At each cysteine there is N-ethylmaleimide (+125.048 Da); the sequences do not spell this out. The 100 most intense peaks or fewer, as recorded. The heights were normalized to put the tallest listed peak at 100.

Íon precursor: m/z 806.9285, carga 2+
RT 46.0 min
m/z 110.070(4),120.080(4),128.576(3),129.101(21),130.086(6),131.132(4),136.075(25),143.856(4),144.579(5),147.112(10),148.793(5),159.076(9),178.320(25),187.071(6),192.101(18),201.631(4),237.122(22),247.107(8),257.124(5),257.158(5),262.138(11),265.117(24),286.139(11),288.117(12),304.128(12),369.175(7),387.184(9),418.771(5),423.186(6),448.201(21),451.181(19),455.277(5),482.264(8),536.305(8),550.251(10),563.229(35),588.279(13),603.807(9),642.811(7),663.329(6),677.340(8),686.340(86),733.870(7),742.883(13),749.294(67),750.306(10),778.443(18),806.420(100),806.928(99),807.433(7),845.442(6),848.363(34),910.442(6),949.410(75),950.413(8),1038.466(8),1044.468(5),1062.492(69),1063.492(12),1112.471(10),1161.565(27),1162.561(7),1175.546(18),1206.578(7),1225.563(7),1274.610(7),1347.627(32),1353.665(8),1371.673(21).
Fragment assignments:
147.11 → y1 +K
536.31 → y4 +EFL
910.44 → y7 +QMD
1175.55 → y9 +HQ
588.28 → y9 2+
1274.61 → y10 +V
1371.67 → y11 +P
686.34 → y11 2+
742.88 → y12 2+ +L
1206.58 → b10
603.81 → b10 2+
1353.67 → b11 +F
677.34 → b11 2+
733.87 → b12 2+ +L
129.10 → y1-H2O
130.09 → y1-NH3
806.93 → precursor 2+
110.07 → imm(H)
120.08 → imm(F)
807.43 → precursor 2+ iso1
What it could be:
* KLPVHQQMDEFLK (confidence 99%)
Chemical formula: C73H117N19O20S
Theoretical neutral mass: 1611.8443 Da
Share of listed intensity explained: 30%
Bond coverage: 9 of 12
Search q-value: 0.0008
Neutral mass: 1611.842 Da
Order taken from the database: H5-Q6, Q7-D9

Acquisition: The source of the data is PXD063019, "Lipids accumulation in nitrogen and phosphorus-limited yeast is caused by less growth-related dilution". Species in the dataset: Yarrowia lipolytica and Rhodotorula toruloides. Experimental condition: strain: IFO0880; material: cells; method: label-free data-dependent acquisition, Orbitrap Fusion Lumos. The protease used was trypsin. The method of fragmentation was HCD.